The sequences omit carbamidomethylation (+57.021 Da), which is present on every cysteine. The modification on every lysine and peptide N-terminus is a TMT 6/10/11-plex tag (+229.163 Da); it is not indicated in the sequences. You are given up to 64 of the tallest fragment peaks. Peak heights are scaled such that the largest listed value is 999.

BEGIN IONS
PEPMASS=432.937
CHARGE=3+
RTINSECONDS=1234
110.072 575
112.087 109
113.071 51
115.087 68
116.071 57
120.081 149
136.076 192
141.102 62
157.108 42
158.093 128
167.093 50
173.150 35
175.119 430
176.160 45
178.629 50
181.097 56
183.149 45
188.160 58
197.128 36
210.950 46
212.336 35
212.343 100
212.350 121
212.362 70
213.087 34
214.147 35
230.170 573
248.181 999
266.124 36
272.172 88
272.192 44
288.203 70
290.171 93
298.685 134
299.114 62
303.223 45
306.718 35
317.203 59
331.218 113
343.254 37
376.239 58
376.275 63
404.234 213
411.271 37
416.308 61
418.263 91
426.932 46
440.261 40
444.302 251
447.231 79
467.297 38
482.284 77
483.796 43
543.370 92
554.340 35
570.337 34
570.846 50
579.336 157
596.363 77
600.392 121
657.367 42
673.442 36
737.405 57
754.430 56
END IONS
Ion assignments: 175.119 y1 +R | 272.172 y2 +P | 596.363 y5 +PAR | 298.685 y5^2 | 754.430 y7 +GT | 483.796 y9^2 +IV | 331.218 b1 +T | 444.302 b2 +I | 543.370 b3 +V | 600.392 b4 +G | 157.108 y1-H2O | 158.093 y1-NH3 | 482.284 y4-NH3 | 579.336 y5-NH3 | 290.171 y5-NH3^2 | 737.405 y7-NH3 | 303.223 a1 | 416.308 a2 | 426.932 prec-H2O^3 | 112.087 Imm-R-NH3 | 230.170 tag ion
Matches:
* TIVGTPARPR [99%]
Formula: C54[13C]4H102N17[15N]O15
Share of listed intensity explained: 40%
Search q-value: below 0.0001
Taxon: Synechococcus elongatus
Measured neutral mass: 1295.789 Da

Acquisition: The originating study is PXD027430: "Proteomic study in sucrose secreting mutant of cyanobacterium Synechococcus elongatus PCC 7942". Sample species: Synechococcus elongatus PCC 7942 = FACHB-805. Conditions of this sample: strain: PCC 7942. enzyme=trypsin. Instrument: Q Exactive HF.